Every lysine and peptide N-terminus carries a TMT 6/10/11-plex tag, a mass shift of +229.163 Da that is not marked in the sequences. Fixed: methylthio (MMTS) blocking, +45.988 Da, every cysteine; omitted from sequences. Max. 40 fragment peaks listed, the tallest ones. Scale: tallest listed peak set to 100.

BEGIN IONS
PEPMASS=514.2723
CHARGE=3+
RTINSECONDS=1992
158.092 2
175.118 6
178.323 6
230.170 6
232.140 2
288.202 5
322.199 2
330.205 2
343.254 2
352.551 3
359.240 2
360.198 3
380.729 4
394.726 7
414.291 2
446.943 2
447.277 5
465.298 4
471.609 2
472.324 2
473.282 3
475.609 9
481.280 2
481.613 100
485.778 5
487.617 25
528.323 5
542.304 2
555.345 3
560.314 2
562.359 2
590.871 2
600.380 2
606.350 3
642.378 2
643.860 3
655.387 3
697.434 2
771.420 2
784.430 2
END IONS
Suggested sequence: RSVSELS(+79.97)LQGR
Match probability: 99%
Calculated monoisotopic mass: 1539.7973 Da; Mass error: -1.5 ppm; Bond coverage: 6 of 10; Protein match: Ras-interacting protein 1 (Rasip1, Q3U0S6); Protein's organism: Mus musculus; Measured neutral mass: 1539.795 Da; Order not fixed by the main ion series: R1-S4, L6-S7
Peak annotations:
158.092 y1-NH3
175.118 y1
230.170 whole tag
232.140 y2
330.205 b4²⁺
360.198 y3
394.726 b5²⁺
473.282 y4
481.613 prec-H3PO4³⁺
485.778 b7-H3PO4²⁺
542.304 y5-H3PO4
555.345 b3-NH3
606.350 b9-H3PO4²⁺
642.378 b4-NH3
655.387 y6-H3PO4
771.420 b5-NH3
784.430 y7-H3PO4

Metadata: Sampled organism(s): Mus musculus. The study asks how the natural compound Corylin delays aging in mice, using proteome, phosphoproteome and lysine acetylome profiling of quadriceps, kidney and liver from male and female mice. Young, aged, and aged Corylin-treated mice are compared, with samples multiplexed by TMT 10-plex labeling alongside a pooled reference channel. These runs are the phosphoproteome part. The sample: strain: C57BL/6J; material: quadriceps muscle; extract: TiO2 phosphopeptide enrichment (acetyl-lysine flow-through); sex: female; mixed groups: young, aged, aged + Corylin, pooled reference. Proteins were subjected to digestion with trypsin. Run on Orbitrap Fusion Lumos.